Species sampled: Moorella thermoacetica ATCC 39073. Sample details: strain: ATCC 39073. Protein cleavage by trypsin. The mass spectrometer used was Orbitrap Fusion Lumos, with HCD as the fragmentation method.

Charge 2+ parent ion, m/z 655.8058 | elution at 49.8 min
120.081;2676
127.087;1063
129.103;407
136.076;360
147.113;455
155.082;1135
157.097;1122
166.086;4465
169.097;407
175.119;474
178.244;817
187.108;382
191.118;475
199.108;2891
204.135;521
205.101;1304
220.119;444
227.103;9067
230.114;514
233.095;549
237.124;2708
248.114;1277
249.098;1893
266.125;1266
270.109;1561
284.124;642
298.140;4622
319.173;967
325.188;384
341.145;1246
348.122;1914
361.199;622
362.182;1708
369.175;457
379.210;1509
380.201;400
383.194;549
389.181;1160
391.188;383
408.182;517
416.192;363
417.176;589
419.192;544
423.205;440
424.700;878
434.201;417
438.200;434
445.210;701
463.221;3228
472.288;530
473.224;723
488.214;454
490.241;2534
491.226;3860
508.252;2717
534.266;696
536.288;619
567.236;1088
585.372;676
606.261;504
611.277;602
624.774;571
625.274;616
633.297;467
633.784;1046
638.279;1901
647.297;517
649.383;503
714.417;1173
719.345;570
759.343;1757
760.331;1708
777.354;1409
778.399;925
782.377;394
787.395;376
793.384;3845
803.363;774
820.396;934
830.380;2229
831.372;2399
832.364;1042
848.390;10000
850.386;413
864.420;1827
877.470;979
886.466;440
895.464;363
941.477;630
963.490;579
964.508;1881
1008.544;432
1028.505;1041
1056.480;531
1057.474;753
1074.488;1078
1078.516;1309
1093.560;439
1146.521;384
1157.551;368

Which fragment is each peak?
166.086 y1 +F, 237.124 y2 +A, 463.221 y4 +PE, 803.363 y8, 266.125 b2 +QH, 379.210 b3 +L, 508.252 b4 +E, 777.354 b7 +PGD, 389.181 b7²⁺, 848.390 b8 +A, 424.700 b8²⁺, 473.224 b9²⁺ +P, 1074.488 b10 +E, 445.210 y4-H2O, 248.114 b2-H2O, 249.098 b2-NH3, 361.199 b3-H2O, 362.182 b3-NH3, 490.241 b4-H2O, 491.226 b4-NH3, 759.343 b7-H2O, 760.331 b7-NH3, 830.380 b8-H2O, 831.372 b8-NH3, 1056.480 b10-H2O, 820.396 a8, 647.297 p-NH3²⁺, 127.087 PG-CO internal, 155.082 PG internal, 169.097 AP internal, 199.108 EP-CO internal, 227.103 EP internal, 270.109 PGD internal, 284.124 EPG internal, 298.140 APE internal, 341.145 PGDA internal, 369.175 APEA internal, 438.200 PGDAP internal, 120.081 imm F

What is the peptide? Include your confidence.
QHLEPGDAPEAF, 99%

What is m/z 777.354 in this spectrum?
m/z 777.354 = b7; the first 7 residues (QHLEPGD), charge 1+.

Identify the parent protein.
Desulfoferrodoxin (Moth_1285, Q2RIZ0), residues 91 to 102 (shared; other genes: 1).

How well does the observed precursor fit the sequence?
theoretical_mz=655.8042; error=+2.4 ppm.

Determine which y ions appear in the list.
y1, y2, y4 and y8.